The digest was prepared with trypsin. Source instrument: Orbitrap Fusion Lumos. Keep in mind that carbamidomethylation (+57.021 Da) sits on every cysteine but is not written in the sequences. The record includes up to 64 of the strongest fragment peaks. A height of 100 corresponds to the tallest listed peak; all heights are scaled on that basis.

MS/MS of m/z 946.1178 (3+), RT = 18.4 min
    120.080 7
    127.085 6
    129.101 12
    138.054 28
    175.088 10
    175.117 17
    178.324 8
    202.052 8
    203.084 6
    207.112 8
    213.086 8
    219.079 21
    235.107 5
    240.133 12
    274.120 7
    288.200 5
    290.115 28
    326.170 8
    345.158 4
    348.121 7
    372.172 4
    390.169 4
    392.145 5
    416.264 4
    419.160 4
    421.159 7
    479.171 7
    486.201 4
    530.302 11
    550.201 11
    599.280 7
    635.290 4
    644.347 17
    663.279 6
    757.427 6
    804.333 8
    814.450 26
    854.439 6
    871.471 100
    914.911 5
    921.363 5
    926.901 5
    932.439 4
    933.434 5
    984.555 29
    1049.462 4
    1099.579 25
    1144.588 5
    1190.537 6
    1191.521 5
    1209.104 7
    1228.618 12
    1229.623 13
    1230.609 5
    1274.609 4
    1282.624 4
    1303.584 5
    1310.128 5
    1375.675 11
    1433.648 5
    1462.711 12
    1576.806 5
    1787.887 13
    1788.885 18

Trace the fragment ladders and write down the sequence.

Charge 3+ and m/z 946.1178 put the neutral mass of the precursor at 2835.332 Da.

From the C-terminus, the y series, with water plus one proton (19.018) as its origin:
y1 175.117: +156.099 = R
y2 288.200: +113.083 = L/I
y3 416.264: +128.064 = Q
y4 530.302: +114.038 = N
y5 644.347: +114.045 = N
y6 757.427: +113.080 = L/I
y7 814.450: +57.023 = G
y8 871.471: +57.021 = G
y9 984.555: +113.084 = L/I
y10 1099.579: +115.024 = D
y11 1228.618: +129.039 = E
y12 1375.675: +147.057 = F
y13 1462.711: +87.036 = S
y 1787.887: +325.176 = an unresolved gap
Last y ion to MH+: 1048.45 = an unresolved gap

Here is the b series, read from the N-terminus and starting from a proton (1.007):
b2 219.079: +218.072 = a gap (could be A + M(+15.99), or M + S, in either order)
b3 290.115: +71.036 = A
b4 421.159: +131.044 = M
b5 550.201: +129.042 = E
b6 663.279: +113.078 = L/I
b8 921.363: +258.084 = perhaps E + E
b9 1049.462: +128.099 = K

From these steps alone: {218.072}AMEL{258.084}K{325.176}SFEDLGGLNNQLR. L = Leu or Ile.

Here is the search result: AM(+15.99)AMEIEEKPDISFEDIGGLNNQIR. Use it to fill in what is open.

Gap 218.072 -> AM(+15.99) (218.073)
Gap 258.084 -> EE (258.085)
Gap 325.176 -> PDI (325.164)
Peptide mass: 2835.342 Da (calculated).

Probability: 0.90
Could also be: AMAM(+15.99)EIEEKPDISFEDIGGLNNQIR 0.10
What each peak is for the first candidate:
120.080,immonium F
175.088,internal-AM-28
175.117,y1
203.084,internal-AM
207.112,internal-SF-28
213.086,internal-PD
219.079,b2
235.107,internal-SF
288.200,y2
290.115,b3
326.170,internal-PDI
372.172,internal-EIE
392.145,internal-FED
416.264,y3
421.159,b4
479.171,internal-SFED
486.201,b5-64
530.302,y4
550.201,b5
599.280,b6-64
635.290,a6
644.347,y5
663.279,b6
757.427,y6
814.450,y7
854.439,y8-17
871.471,y8
921.363,b8
926.901,b16(2+)
984.555,y9
1049.462,b9
1099.579,y10
1228.618,y11
1229.623,y11 iso1
1375.675,y12
1462.711,y13
1787.887,y16
1788.885,y16 iso1